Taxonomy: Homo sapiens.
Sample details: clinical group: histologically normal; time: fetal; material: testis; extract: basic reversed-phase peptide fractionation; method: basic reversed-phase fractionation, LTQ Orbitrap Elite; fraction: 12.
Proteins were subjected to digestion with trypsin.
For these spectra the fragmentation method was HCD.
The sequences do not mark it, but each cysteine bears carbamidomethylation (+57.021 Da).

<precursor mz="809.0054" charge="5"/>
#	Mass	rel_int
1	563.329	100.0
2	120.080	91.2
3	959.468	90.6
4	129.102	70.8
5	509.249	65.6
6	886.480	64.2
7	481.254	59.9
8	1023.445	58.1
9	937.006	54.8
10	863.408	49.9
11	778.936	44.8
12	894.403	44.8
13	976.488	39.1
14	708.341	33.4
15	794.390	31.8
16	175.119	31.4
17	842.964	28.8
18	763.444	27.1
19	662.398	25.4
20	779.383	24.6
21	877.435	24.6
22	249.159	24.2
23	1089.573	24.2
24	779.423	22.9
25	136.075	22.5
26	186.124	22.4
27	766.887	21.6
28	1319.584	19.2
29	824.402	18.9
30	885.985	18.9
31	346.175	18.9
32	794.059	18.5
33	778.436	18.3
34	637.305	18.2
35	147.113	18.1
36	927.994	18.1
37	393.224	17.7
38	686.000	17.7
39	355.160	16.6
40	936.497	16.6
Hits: {"LYKDDQ[+0.9840]LLDDGKTLGECGFTSQTARPQAPATVGLAFR": "50%", "LYKDDQLLDDGKTLGECGFTSQ[+0.9840]TARPQAPATVGLAFR": "20%", "LYKDDQLLDDGKTLGECGFTSQTARPQ[+0.9840]APATVGLAFR": "15%"}
Taxon: Homo sapiens | Observed mass: 4039.991 Da
Peak labels (top candidate):
| m/z | ion |
|---|---|
| 563.329 | y5 |
| 120.080 | F immonium |
| 175.119 | y1 |
| 763.444 | y7 |
| 662.398 | y6 |
| 877.435 | b7 |
| 249.159 | a2 |
| 136.075 | Y immonium |
| 885.985 | y17 2+ |
| 778.436 | y15 2+ |
| 927.994 | y18-NH3 2+ |
| 393.224 | y3 |